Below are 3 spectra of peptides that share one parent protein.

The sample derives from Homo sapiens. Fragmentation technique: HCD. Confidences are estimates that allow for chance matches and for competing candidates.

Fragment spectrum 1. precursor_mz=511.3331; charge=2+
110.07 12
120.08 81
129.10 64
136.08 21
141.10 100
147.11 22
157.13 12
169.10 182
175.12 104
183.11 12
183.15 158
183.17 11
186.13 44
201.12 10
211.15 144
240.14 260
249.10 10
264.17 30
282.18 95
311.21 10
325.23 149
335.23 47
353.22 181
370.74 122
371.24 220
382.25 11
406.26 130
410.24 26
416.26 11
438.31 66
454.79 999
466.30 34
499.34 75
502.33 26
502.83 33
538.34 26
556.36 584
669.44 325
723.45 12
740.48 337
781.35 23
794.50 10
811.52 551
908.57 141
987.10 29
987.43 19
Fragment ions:
y1	175.12
y3	371.24
y4	499.34
y5	556.36
y6	669.44
y6(2+)	335.23
y7	740.48
y7(2+)	370.74
y8	811.52
y8(2+)	406.26
y9	908.57
y9(2+)	454.79
b2	211.15
b3	282.18
b4	353.22
b5	466.30
y7-NH3	723.45
b3-H2O	264.17
a2	183.15
a4	325.23
a5	438.31
p-H2O(2+)	502.33
PA-CO internal	141.10
PA internal	169.10
GK internal	186.13
PAA internal	240.14
GKPV internal	382.25
PAALG internal	410.24
PAALGK internal	538.34
Plausible peptides:
1. LPAALGKPVR [0.99]

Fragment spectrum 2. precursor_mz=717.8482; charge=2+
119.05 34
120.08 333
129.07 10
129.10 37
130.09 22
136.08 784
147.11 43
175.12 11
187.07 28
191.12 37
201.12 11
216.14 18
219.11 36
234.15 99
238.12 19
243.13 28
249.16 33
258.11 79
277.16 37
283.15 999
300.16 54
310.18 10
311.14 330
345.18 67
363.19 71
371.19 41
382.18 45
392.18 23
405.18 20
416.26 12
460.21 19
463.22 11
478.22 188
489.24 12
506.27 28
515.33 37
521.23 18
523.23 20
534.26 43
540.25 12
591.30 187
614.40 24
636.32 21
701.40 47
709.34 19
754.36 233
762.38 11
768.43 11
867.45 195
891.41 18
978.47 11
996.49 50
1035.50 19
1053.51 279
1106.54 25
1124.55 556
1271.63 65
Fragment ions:
y1	147.11
y2	234.15
y3	363.19
y4	478.22
y5	591.30
y6	754.36
y7	867.45
y8	996.49
y9	1053.51
y10	1124.55
y11	1271.63
y11(2+)	636.32
b2	311.14
b3	382.18
y1-H2O	129.10
y1-NH3	130.09
y2-H2O	216.14
y3-H2O	345.18
y4-H2O	460.21
y9-H2O	1035.50
y10-H2O	1106.54
a2	283.15
p-NH3(2+)	709.34
AG internal	129.07
GE internal	187.07
FA-CO internal	191.12
FA internal	219.11
EL internal	243.13
LY-CO internal	249.16
AGE internal	258.11
LY internal	277.16
GEL internal	300.16
AGEL internal	371.19
YLD internal	392.18
FAGE internal	405.18
GELY internal	463.22
YLDE internal	521.23
imm F	120.08
imm Y	136.08
Plausible peptides:
1. YFAGELYLDESK [0.99]

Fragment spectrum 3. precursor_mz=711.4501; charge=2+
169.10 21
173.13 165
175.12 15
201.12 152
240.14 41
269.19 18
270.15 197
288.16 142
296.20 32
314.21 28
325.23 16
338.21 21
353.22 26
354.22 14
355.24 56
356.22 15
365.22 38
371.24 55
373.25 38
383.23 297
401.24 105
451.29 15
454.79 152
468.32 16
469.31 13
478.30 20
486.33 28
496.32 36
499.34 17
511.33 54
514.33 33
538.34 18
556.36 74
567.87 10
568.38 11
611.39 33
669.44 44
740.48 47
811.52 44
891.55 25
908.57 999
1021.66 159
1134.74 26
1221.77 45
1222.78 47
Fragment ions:
y1	175.12
y3	371.24
y4	499.34
y5	556.36
y6	669.44
y7	740.48
y8	811.52
y9	908.57
y9(2+)	454.79
y10	1021.66
y10(2+)	511.33
y11	1134.74
y11(2+)	567.87
y12	1221.77
y12(2+)	611.39
b2	201.12
b3	288.16
b4	401.24
b5	514.33
y3-NH3	354.22
y9-NH3	891.55
b3-H2O	270.15
b4-H2O	383.23
b5-H2O	496.32
a2	173.13
a4	373.25
a5	486.33
PA internal	169.10
PAA internal	240.14
LSI-H2O internal	296.20
LSI internal	314.21
KPV internal	325.23
LPAA internal	353.22
PAALGK internal	538.34
y11(2+) iso1	568.38
y12 iso1	1222.78
Plausible peptides:
1. SLSILPAALGKPVR [0.99]

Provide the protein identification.
Prostamide/prostaglandin F synthase (PRXL2B, Q8TBF2).

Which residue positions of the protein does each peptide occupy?
YFAGELYLDESK (86-97), SLSILPAALGKPVR (110-123), LPAALGKPVR (114-123).

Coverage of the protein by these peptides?
The peptides include 26 of the 198 residues of the protein (13%).